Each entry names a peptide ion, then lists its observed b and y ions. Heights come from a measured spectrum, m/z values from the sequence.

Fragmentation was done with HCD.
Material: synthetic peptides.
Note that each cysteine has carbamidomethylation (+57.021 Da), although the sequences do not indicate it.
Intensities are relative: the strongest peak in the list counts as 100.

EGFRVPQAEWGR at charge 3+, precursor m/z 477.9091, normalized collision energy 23
175.119	4	y1
187.071	5	b2
209.614	4	y3(2+)
232.140	16	y2
274.135	4	y4(2+)
309.653	7	y5(2+)
407.714	6	b7(2+)
418.220	67	y3
422.209	40	y7(2+)
443.233	5	b8(2+)
471.743	4	y8(2+)
490.241	2	b4
507.754	1	b9(2+)
547.262	61	y4
549.794	7	y9(2+)
589.309	6	b5
618.299	100	y5
623.328	13	y10(2+)
651.839	13	y11(2+)
746.358	13	y6
814.421	2	b7
843.411	7	y7
885.458	2	b8

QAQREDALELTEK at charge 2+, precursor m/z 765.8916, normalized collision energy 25
147.113	49	y1
200.103	6	b2
276.155	50	y2
377.203	60	y3
456.730	6	b8(2+)
490.287	62	y4
521.252	58	b9(2+)
577.794	23	b10(2+)
619.330	50	y5
628.318	11	b11(2+)
728.332	35	b6
799.369	25	b7
803.451	28	y7
912.453	44	b8
1041.496	100	b9
1154.580	63	b10
1255.628	40	b11
1384.670	47	b12
1402.717	6	y12

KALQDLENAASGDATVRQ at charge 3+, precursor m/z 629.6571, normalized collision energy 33
147.076	40	y1
200.139	5	b2
278.658	2	b5(2+)
287.669	2	y5(2+)
303.178	19	y2
313.223	8	b3
335.200	4	b6(2+)
345.182	1	y6(2+)
399.721	9	b7(2+)
402.246	23	y3
417.209	3	y8(2+)
441.282	10	b4
452.728	2	y9(2+)
456.743	25	b8(2+)
492.261	51	b9(2+)
503.294	47	y4
527.780	2	b10(2+)
556.309	25	b5
571.296	4	b11(2+)
574.331	65	y5
669.393	24	b6
689.358	34	y6
746.379	63	y7
798.436	32	b7
833.411	100	y8
844.416	1	y16(2+)
870.947	3	b17(2+)
904.448	27	y9
912.479	39	b8
975.485	3	y10
983.516	21	b9
1054.553	8	b10
1089.528	2	y11

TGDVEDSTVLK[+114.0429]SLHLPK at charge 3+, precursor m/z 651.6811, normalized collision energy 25
147.113	3	y1
159.076	21	b2
244.166	13	y2
274.103	41	b3
357.250	7	y3
373.172	8	b4
468.785	3	y7(2+)
494.309	2	y4
502.214	3	b5
525.327	3	y8(2+)
574.861	1	y9(2+)
625.385	2	y10(2+)
668.901	9	y11(2+)
694.425	6	y6
726.414	33	y12(2+)
790.936	100	y13(2+)
798.897	2	b14(2+)
840.470	51	y14(2+)
855.439	10	b15(2+)
897.983	67	y15(2+)
926.494	37	y16(2+)
936.562	3	y7
1049.647	6	y8

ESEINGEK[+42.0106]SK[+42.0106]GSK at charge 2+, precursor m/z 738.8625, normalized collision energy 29
217.082	11	b2
346.124	45	b3
459.209	6	b4
509.762	5	y9(2+)
573.251	2	b5
630.825	2	y11(2+)
718.409	26	y6
759.316	4	b7
847.452	12	y7
904.473	62	y8
1018.516	100	y9
1131.600	24	y10
1260.643	5	y11

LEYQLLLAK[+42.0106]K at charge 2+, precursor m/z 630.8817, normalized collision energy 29
147.113	13	y1
243.134	100	b2
317.218	57	y2
388.255	66	y3
406.197	10	b3
501.340	49	y4
509.818	4	y8(2+)
534.256	19	b4
614.424	75	y5
647.340	16	b5
727.508	81	y6
760.424	13	b6
855.566	28	y7
1018.630	64	y8
1147.672	9	y9

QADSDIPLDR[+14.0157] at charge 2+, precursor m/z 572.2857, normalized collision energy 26
189.135	6	y1
200.103	9	b2
304.162	2	y2
315.130	3	b3
417.246	3	y3
514.298	100	y4
517.189	3	b5
627.382	19	y5
630.273	3	b6
742.409	11	y6
829.441	11	y7
944.468	25	y8
1015.505	6	y9